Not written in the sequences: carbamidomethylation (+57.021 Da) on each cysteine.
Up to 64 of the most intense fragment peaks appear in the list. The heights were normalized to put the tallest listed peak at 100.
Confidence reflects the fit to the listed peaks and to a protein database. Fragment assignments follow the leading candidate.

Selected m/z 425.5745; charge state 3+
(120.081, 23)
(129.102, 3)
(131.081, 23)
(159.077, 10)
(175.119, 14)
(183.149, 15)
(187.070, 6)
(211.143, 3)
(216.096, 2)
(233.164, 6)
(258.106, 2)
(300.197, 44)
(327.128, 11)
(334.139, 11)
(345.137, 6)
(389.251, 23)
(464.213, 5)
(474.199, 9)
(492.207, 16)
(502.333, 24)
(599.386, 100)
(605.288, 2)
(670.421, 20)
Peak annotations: 175.119 y1 | 389.251 y3 | 502.333 y4 | 599.386 y5 | 300.197 y5^2 | 670.421 y6 | 159.077 b2 | 216.096 b3 | 345.137 b4 | 492.207 b5 | 605.288 b6 | 327.128 b4-18 | 474.199 b5-18 | 131.081 a2 | 464.213 a5 | 183.149 PL-28 internal | 187.070 GE internal | 211.143 PL internal | 258.106 AGE internal | 334.139 GEF internal | 120.081 imm. F
Leading candidate: SAGEFIAPLTLR (secure, 99%)
Modified residues: none | Elemental formula: C58H95N15O17 | Calculated mass: 1273.7030 Da | Cleavages seen: 9 of 11 | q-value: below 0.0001 | Neutral mass: 1273.702 Da

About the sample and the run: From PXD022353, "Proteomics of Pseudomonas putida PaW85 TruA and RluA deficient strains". Species sampled: Pseudomonas putida KT2440. Cells grown in M9 glucose + casamino acids to mid-log (OD580 ~1.0); whole-cell proteome trypsin digested; label-free LC-MS/MS on Agilent 1200 nanoLC with LTQ Orbitrap XL; MaxQuant/Perseus quantification. Conditions of this sample: strain: PaW85 (KT2440 isogenic); material: whole cells; genotype: wild type; medium: M9 glucose + casamino acids; time: mid-log phase. For digestion, trypsin was used. Note that the instrument was LTQ Orbitrap XL.